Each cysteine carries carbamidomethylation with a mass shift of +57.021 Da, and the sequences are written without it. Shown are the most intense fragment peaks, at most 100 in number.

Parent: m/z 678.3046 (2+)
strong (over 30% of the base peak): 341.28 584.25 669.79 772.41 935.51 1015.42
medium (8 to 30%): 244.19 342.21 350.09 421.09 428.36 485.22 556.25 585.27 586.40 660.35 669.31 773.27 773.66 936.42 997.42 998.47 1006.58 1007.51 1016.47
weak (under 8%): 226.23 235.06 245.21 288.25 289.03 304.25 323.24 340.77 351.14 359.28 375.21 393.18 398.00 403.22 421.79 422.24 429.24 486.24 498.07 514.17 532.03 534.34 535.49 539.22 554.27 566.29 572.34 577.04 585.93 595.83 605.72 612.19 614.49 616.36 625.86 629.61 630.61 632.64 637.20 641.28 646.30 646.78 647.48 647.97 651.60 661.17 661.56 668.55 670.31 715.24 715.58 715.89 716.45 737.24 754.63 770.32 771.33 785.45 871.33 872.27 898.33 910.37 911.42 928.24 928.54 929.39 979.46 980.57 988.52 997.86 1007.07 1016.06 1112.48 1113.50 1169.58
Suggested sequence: ADYAYGETGSPPK, probability 99%
Modified residues: none
Share of listed intensity explained: 66%
Source protein: peptidylprolyl isomerase (AB1Y20_017567, A0AB34JN01)
Taxon: Prymnesium parvum
Measured neutral mass: 1354.595 Da
Explained peaks: {"226.23": "y2-18", "244.19": "y2", "323.24": "y3-18", "341.28": "y3", "350.09": "b3", "351.14": "b3 13C", "393.18": "a4", "403.22": "b4-18", "421.09": "b4", "428.36": "y4", "429.24": "y4 13C", "485.22": "y5", "486.24": "y5 13C", "556.25": "a5", "566.29": "b5-18", "584.25": "b5", "641.28": "b6", "669.79": "parent-18^2", "770.32": "b7", "771.33": "b7 13C", "772.41": "y8", "773.27": "y8 13C", "871.33": "b8", "872.27": "b8 13C", "910.37": "b9-18", "911.42": "b9-18 13C", "935.51": "y9", "936.42": "y9 13C", "997.42": "b10-18", "1006.58": "y10", "1015.42": "b10", "1112.48": "b11", "1113.50": "b11 13C"}

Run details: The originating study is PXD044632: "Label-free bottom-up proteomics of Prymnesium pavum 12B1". organism=Prymnesium parvum. Conditions of this sample: strain: 12B1; material: lyophilized cell pellet; extract: tryptic peptides (urea/SDS lysate). Proteins were subjected to digestion with trypsin. Instrument = Orbitrap Fusion; fragmentation = CID. Fragment tolerance: 0.5 m/z.